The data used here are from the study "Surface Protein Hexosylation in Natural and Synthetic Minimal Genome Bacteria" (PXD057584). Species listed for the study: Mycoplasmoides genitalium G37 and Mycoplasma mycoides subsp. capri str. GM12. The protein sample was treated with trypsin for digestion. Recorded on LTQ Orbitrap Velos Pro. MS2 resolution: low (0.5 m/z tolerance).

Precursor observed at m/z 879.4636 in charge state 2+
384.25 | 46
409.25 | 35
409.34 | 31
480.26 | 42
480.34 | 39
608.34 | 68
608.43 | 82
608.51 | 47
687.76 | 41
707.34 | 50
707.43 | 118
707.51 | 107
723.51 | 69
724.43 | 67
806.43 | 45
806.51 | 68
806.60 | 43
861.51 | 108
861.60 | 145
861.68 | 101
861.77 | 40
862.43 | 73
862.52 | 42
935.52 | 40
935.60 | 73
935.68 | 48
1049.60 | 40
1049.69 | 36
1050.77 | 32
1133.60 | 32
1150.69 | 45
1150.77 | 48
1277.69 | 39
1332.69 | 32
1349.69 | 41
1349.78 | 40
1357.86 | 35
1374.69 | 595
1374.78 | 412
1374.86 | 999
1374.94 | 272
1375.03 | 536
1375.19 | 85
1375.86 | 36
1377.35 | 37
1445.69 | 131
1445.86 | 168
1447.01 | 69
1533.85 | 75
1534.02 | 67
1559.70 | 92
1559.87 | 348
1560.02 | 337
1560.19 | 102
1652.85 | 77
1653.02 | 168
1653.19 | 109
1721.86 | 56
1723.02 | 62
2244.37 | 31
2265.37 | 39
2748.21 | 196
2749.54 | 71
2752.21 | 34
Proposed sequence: VVNAPNNNEVVQAYVK
Reliability: very high
PTMs: none | Elemental formula: C77H124N22O25 | Calculated monoisotopic mass: 1756.9108 Da | Intensity explained: 31% | Bond coverage: 10 of 15 | Measured neutral mass: 1756.913 Da | Order taken from the database: N8-E9, Y14-K16
Assigned peaks: y12+ = 1374.86 | y14+ = 1559.87 | y13+ = 1445.86 | y6+ = 707.43 | y5+ = 608.43 | y13++ = 723.51 | y13+ M+1 = 1447.01 | b11+ = 1150.77 | b4+ = 384.25 | y7+ = 806.60 | y4+ = 480.26 | b13+ = 1349.69 | y9+ = 1049.60 | y11+ = 1277.69 | y12-NH3+ = 1357.86 | y3+ = 409.25 | b13-NH3+ = 1332.69 | b11-NH3+ = 1133.60